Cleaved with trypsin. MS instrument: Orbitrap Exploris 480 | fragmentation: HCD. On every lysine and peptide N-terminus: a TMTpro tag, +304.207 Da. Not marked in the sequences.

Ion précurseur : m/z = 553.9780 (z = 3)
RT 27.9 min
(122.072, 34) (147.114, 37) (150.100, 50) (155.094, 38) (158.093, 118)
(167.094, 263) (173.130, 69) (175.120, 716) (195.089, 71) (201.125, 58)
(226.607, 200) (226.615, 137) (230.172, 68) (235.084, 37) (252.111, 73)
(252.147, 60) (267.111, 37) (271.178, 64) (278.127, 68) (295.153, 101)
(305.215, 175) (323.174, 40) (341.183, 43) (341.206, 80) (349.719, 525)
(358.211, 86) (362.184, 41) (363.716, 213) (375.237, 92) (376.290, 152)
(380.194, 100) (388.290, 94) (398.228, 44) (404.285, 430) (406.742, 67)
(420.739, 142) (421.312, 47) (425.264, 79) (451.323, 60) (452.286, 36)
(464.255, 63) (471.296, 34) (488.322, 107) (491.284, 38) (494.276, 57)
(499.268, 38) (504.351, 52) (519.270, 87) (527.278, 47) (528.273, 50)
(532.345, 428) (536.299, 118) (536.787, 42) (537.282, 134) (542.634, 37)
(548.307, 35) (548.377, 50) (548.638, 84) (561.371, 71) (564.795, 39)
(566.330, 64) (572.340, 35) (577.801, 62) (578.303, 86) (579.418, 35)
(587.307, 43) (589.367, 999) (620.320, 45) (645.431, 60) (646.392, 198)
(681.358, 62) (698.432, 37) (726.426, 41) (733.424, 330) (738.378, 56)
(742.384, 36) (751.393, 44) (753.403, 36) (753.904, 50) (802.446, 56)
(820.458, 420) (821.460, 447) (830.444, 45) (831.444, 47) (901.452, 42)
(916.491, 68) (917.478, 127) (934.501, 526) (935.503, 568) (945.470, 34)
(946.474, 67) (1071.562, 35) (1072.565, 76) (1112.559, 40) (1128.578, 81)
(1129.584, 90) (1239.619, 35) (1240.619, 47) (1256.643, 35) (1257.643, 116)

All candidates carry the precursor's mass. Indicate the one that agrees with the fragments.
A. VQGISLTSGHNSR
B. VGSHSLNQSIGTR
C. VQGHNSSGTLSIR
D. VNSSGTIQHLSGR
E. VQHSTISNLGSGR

Pick C, VQGHNSSGTLSIR. Series b and y, matched ions: 8 for A, 4 for B, 18 for C, 4 for D and 6 for E.

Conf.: very strong, 99%
Assignments: b3 = 589.367; y1 = 175.120; y9 isotope = 935.503; y9 = 934.501; b1 = 404.285; b2 = 532.345; y8 = 820.458; y7 = 733.424; int GH-CO = 167.094; b4 2+ = 363.716; y6 = 646.392; tag ion = 305.215; a1 = 376.290; b5 2+ = 420.739; y9-NH3 = 917.478; y1-NH3 = 158.093; y4 = 488.322; y3 = 375.237; y11 isotope = 1129.584; b9-H2O 2+ isotope = 578.303; y3-NH3 = 358.211; y11 = 1128.578; int HN = 252.111; int GH = 195.089; a3 = 561.371; int LS-CO = 173.130; y9-H2O = 916.491; y2-NH3 = 271.178; b6 2+ = 464.255; b9-H2O 2+ = 577.801; int LS = 201.125; y8-H2O = 802.446; a2 = 504.351; b8-H2O 2+ = 527.278; y12-NH3 isotope = 1240.619; b4 = 726.426; y11 2+ = 564.795; a4 = 698.432; y12 = 1256.643; precursor-NH3 3+ = 548.307; y12-NH3 = 1239.619; b3-NH3 = 572.340; b8 = 1071.562; y4-NH3 = 471.296